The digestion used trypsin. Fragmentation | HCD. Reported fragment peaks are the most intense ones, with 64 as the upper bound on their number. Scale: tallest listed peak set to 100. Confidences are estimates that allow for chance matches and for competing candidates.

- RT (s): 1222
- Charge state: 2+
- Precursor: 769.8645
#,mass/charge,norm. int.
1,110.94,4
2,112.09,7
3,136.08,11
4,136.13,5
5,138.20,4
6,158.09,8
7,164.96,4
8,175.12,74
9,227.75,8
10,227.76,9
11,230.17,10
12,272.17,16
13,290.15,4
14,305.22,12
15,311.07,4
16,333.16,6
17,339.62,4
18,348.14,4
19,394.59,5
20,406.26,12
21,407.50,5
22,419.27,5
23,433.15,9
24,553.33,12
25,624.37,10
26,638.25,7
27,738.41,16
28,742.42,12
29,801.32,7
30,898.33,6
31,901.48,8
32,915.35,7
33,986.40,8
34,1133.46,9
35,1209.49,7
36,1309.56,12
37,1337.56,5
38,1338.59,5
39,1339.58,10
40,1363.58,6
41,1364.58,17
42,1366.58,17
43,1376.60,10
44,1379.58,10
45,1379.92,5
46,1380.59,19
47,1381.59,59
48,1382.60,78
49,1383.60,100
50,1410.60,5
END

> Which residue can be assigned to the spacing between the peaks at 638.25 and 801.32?
The gap is 163.07, which matches tyrosine (Y), residue mass 163.06.

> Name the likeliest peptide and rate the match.
(tmtpro)-TFANYSTC(cam)DR - secure

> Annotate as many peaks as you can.
y1 = 175.12, y2 = 290.15, y5 = 638.25, y6 = 801.32, y7 = 915.35, y8 = 986.40, y9 = 1133.46, b1 = 406.26, b2 = 553.33, b3 = 624.37, b4 = 738.41, b5 = 901.48, y1-NH3 = 158.09, y3-NH3 = 433.15, y7-NH3 = 898.33, int. FAN = 333.16, imm. R-NH3 = 112.09, imm. Y = 136.08, cleaved tag = 305.22